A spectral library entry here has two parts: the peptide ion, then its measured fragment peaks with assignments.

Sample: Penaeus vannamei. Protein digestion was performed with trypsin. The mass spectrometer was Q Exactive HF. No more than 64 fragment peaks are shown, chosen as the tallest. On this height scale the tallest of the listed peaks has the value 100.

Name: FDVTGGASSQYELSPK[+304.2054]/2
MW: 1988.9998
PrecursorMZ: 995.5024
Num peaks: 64
110.072 8
136.076 7 imm Y
138.055 6
139.086 8
141.093 11
143.099 12
145.099 14
145.110 5
147.110 10
149.116 8
157.097 6
158.056 5
159.104 5
161.111 5
163.111 8
175.119 15
201.124 8
201.182 32
203.183 18
204.087 4
205.190 11
216.098 12 int. TGG
219.193 31
221.194 13
223.200 10
235.108 5 a2
253.078 12
257.124 4
263.102 22 b2
287.135 6 int. TGGA
292.128 4
305.208 16
316.152 4 int. DVT
323.217 10
348.196 7
356.155 4
362.171 7 b3
374.167 4 int. ASSQ
376.243 7
386.168 6
403.163 5
404.277 5
417.217 8
418.292 5
445.206 4 b4-H2O
451.315 43 y1
463.221 4 b4
468.269 5
485.236 6
531.224 4
547.364 5
548.368 100 y2
635.401 31 y3
695.345 5
748.487 15 y4
759.342 4
869.448 6
877.533 12 y5
932.565 5
964.509 4
1040.596 11 y6
1151.623 4 y7-NH3
1255.670 5 y8
1342.708 5 y9
Posterior probability: 99%

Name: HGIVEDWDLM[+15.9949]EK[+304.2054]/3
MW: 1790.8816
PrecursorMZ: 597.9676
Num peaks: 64
101.071 13
102.055 30 imm E
110.071 100 imm H
130.050 20
130.065 20
136.076 20
139.086 9
141.093 22
143.101 14
145.099 20
147.076 35
147.110 18
149.116 9
153.107 11
156.076 12
159.091 26 imm W
159.104 12
160.086 12
163.111 11
175.119 15
180.101 10
195.088 21 b2
201.123 9
201.182 38
203.183 17
205.190 9
219.192 46
221.193 20
223.200 9
226.081 10
244.092 22
251.150 12
253.079 12
261.118 22
305.207 31
308.171 20 b3
332.201 12
404.274 43
407.240 16 b4
418.293 14
436.246 25
451.315 57 y1
473.295 19
491.306 19
497.245 14
536.281 13 b5
548.370 12
562.345 38 y2-H2O
571.315 10
579.299 13
580.360 35 y2
593.303 54
649.844 24
651.310 23 b6
663.399 17 y3-CH4SO
691.386 60
704.377 19
718.375 26
727.389 11 y3
745.352 9
790.454 13
919.494 12
952.413 41 b8
1048.539 25
Posterior probability: 99%